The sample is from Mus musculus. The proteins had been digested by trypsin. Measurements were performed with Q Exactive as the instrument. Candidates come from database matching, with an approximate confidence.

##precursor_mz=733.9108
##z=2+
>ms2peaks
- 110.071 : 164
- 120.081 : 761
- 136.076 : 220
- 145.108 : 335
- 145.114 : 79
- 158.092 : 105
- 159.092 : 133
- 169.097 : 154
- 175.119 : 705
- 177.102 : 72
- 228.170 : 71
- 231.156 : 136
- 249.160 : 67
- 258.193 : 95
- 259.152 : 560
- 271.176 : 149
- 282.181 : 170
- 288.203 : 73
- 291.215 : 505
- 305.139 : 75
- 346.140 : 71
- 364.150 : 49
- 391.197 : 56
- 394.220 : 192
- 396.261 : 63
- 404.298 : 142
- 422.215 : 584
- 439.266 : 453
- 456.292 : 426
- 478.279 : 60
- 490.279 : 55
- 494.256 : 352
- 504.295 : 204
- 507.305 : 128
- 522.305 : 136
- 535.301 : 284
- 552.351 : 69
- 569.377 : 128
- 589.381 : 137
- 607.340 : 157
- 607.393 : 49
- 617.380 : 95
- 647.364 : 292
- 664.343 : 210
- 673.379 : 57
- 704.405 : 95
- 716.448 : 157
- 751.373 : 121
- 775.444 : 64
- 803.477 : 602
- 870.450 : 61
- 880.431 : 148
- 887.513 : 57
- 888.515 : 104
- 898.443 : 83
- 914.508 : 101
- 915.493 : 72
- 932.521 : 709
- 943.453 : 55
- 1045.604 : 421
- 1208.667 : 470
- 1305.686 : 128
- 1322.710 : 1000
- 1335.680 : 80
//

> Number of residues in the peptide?
11 residues in total.

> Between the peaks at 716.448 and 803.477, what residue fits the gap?
For a gap of 87.029, the match is serine (S), with residue mass 87.032.

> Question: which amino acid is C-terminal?
Arginine, written R.

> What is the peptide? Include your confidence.
(itraq4)-NYIESFLPALR
Estimated confidence: 99%

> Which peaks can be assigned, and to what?
imm F 120.08
imm Y 136.08
intact tag 145.11
y(1)-NH3 158.09
PA internal 169.10
y(1) 175.12
a(1) 231.16
b(1) 259.15
y(2)-NH3 271.18
LPA internal 282.18
y(2) 288.20
ESF-H2O internal 346.14
ESF internal 364.15
a(2) 394.22
b(2) 422.22
y(4)-NH3 439.27
y(4) 456.29
a(3) 507.31
b(3) 535.30
y(5)-NH3 552.35
y(5) 569.38
b(4) 664.34
y(6) 716.45
b(5) 751.37
y(7) 803.48
a(6) 870.45
b(6)-H2O 880.43
b(6) 898.44
y(8)-H2O 914.51
y(8)-NH3 915.49
y(8) 932.52
y(9) 1045.60
y(10) 1208.67

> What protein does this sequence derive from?
Selenocysteine-specific elongation factor (Eefsec, Q9JHW4), residues 445 to 455.

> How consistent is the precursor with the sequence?
Since the calculated m/z is 733.9098, the error works out to +1.3 ppm.

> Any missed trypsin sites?
No.

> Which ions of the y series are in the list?
y1, y2, y4, y5, y6, y7, y8, y9 and y10.